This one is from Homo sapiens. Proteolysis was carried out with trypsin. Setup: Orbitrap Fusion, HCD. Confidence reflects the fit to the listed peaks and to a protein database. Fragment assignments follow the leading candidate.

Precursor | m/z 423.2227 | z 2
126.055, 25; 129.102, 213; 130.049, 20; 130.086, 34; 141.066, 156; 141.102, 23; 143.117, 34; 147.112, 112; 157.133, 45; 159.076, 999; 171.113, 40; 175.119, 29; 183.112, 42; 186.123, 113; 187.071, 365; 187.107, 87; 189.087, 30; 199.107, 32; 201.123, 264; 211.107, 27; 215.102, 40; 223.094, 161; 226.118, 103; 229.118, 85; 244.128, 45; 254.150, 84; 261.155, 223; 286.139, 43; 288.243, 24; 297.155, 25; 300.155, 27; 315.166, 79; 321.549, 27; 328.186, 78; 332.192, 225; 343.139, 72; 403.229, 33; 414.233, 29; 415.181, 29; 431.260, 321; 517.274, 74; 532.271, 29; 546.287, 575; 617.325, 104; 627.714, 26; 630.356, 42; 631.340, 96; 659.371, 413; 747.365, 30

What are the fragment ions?
147.11 is y1 +K | 261.16 is y2 +N | 332.19 is y3 +A | 431.26 is y4 +V | 546.29 is y5 +D | 659.37 is y6 +L | 187.07 is b2 +DA | 300.16 is b3 +L | 415.18 is b4 +D | 129.10 is y1-H2O | 130.09 is y1-NH3 | 244.13 is y2-NH3 | 315.17 is y3-NH3 | 414.23 is y4-NH3 | 159.08 is a2 | 143.12 is int. VA-CO | 171.11 is int. VA | 187.11 is int. DV-CO | 201.12 is int. LD-CO | 215.10 is int. DV | 229.12 is int. LD | 286.14 is int. DVA | 328.19 is int. LDV

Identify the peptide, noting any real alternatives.
DALDVANK
Reliability: confident, 99%
Not ruled out: none in contention

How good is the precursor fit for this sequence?
The error is +2.1 ppm relative to the theoretical m/z of 423.2218.

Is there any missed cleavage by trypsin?
No.